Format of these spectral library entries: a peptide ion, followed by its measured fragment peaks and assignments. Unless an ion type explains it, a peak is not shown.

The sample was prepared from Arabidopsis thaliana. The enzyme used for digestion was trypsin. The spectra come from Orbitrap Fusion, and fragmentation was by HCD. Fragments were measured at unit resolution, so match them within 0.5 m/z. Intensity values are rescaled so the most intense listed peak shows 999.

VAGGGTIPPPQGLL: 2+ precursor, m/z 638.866
228.18	116	b3
302.12	90	y3
425.28	258	b6-H2O
426.12	70	b6-H2O iso1
443.27	67	b6
527.24	158	y5
538.30	233	b7-H2O
539.20	98	b7-H2O iso1
556.35	255	b7
557.44	76	b7 iso1
624.37	371	y6
625.36	142	y6 iso1
653.23	69	b8
721.42	999	y7
750.39	70	b9
834.39	61	y8
975.46	62	b11
1032.48	147	b12
1033.53	75	b12 iso1
1177.52	223	y13
Posterior probability: 99%

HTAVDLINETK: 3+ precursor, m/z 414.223
239.15	569	b2
248.16	725	y2
282.21	54	a3
292.17	73	b3-H2O
310.17	334	b3
359.24	257	y6(2+) or y3-H2O
377.21	108	y3
409.22	310	b4
410.31	81	b4 iso1
474.27	247	y4-NH3
475.35	55	y4-NH3 iso1
491.28	723	y4
492.15	295	y4 iso1
506.27	283	b5-H2O
507.17	111	b5-H2O iso1
524.33	999	b5
525.25	256	b5 iso1
604.36	418	y5
605.35	156	y5 iso1
619.39	164	b6-H2O
637.36	376	b6
638.36	175	b6 iso1
Posterior probability: 99%